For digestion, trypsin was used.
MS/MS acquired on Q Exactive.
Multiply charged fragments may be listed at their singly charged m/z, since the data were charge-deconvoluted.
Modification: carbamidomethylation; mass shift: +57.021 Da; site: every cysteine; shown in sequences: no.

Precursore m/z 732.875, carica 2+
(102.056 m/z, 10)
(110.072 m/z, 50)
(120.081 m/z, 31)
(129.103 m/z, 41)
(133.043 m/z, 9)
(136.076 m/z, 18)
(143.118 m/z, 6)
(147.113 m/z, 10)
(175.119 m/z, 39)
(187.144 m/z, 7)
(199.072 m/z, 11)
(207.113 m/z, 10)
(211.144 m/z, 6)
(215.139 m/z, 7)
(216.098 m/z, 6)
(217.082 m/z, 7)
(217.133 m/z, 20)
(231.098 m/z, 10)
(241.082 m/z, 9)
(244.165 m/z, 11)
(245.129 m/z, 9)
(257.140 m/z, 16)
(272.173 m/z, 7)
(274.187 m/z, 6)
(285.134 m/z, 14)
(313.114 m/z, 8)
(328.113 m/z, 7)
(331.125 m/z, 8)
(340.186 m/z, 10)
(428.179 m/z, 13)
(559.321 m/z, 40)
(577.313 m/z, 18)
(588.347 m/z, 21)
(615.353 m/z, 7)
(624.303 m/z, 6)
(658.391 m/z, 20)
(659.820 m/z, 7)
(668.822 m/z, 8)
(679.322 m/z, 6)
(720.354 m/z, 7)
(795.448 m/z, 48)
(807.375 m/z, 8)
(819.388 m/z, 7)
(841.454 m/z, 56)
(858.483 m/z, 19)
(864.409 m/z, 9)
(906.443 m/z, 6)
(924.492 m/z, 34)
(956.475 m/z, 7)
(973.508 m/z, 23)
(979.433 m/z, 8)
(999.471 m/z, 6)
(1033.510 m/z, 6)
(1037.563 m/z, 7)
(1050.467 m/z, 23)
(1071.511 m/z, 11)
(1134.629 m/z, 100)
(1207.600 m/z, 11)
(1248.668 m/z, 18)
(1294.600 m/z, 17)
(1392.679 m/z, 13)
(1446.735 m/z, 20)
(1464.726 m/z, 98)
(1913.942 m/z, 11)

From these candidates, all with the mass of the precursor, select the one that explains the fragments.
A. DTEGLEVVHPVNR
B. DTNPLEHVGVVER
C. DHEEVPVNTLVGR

Answer: B

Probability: 0.99
What each peak is: 175.119: y1 +R, 559.321: y5, 658.391: y6 +V, 795.448: y7 +H, 924.492: y8 +E, 1134.629: y10 +PL, 1248.668: y11 +N, 217.082: b2 +DT, 331.125: b3 +N, 428.179: b4 +P, 199.072: b2-H2O, 313.114: b3-H2O, 340.186: internal-PLE, 102.056: E immonium, 110.072: H immonium